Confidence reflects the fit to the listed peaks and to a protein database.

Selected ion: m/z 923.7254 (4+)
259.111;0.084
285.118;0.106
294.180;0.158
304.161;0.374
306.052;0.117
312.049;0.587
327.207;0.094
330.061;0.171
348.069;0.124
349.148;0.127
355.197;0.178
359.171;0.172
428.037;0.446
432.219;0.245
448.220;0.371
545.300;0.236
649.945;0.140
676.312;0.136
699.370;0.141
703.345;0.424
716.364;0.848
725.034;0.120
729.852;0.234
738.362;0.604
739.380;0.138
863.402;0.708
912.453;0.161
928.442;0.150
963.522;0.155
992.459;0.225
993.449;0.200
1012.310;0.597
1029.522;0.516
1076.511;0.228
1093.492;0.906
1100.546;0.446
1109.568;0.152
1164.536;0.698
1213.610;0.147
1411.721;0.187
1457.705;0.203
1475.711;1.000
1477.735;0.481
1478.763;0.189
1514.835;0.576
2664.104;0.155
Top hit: FTQAGAEVSALLGRIPSAVGYQPTLATEM[+15.9949]GNLQER
Probability: 0.90
Molecular formula: C160H259N45O53S
Backbone bonds with an ion: 12 of 34
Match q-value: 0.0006
Residues the ladder does not order: F1-A4, G5-I15, P16-G20, Y21-Q22, P23-L25, G30-N31, E34-R35
Fragment annotation:
- y2, 304.161
- GYQ internal, 349.148
- PSAV internal, 355.197
- b3-H2O, 359.171
- y3, 432.219
- b4, 448.220
- y4, 545.300
- y6, 716.364
- y13-NH3²⁺, 729.852
- y13²⁺, 738.362
- y7, 863.402
- y8-CH4SO, 928.442
- b20²⁺, 963.522
- y8, 992.459
- y9, 1093.492
- y10, 1164.536
- y11-CH4SO, 1213.610
- y13-CH4SO, 1411.721
- y13-H2O, 1457.705
- y13, 1475.711
- b15, 1514.835

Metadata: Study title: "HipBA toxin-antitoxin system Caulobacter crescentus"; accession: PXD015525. Sample species: Caulobacter vibrioides NA1000. The sample: strain: NA1000; material: cells; genotype: wild type; time: exponential phase; medium: PYE; extract: SCX fraction, IMAC phosphopeptide enrichment. The digestion used trypsin. Mass spectrometer: Q Exactive. Fragmentation method: HCD.